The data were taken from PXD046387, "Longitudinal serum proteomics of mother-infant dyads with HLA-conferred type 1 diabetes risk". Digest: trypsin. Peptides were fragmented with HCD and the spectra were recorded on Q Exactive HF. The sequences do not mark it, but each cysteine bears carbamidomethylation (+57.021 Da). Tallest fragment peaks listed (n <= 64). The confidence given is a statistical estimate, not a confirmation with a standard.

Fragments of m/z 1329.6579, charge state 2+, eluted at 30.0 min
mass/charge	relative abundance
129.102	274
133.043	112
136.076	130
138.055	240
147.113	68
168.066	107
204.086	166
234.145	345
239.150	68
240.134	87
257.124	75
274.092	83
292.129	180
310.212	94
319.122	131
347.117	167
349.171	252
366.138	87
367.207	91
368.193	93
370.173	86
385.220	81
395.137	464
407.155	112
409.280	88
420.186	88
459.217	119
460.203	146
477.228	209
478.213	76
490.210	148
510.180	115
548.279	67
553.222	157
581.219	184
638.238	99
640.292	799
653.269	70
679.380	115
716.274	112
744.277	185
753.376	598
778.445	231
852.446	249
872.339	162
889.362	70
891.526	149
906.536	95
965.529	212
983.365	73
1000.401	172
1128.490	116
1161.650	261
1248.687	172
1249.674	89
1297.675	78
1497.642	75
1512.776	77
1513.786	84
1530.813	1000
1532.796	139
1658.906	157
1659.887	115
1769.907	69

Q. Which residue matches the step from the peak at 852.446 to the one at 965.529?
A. The residue matching the gap of 113.083 is leucine or isoleucine (L/I), residue mass 113.084.

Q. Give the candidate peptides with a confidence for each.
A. YACWYQQKPGQSPVLVIYQDSK (confidence 99%)

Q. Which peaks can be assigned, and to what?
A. 129.102 is y1-H2O, 133.043 is imm C(cam), 136.076 is imm Y, 147.113 is y1, 234.145 is y2, 257.124 is internal-QQ, 292.129 is internal-YQ, 310.212 is internal-PVL, 319.122 is internal-CW-CO, 347.117 is internal-CW, 349.171 is y3, 370.173 is internal-PGQS, 385.220 is internal-QQK, 395.137 is b3, 407.155 is internal-YQD, 409.280 is internal-PVLV, 420.186 is internal-YQQ, 459.217 is y4-H2O, 460.203 is y4-NH3, 477.228 is y4, 510.180 is internal-CWY, 548.279 is internal-YQQK, 553.222 is a4, 581.219 is b4, 638.238 is internal-CWYQ, 640.292 is y5, 744.277 is b5, 753.376 is y6, 852.446 is y7, 872.339 is b6, 965.529 is y8, 983.365 is b7-NH3, 1000.401 is b7, 1128.490 is b8, 1161.650 is y10, 1248.687 is y11, 1497.642 is b12, 1513.786 is y14-NH3, 1530.813 is y14, 1658.906 is y15

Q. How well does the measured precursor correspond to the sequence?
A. Calc. m/z 1329.6547, error +2.4 ppm.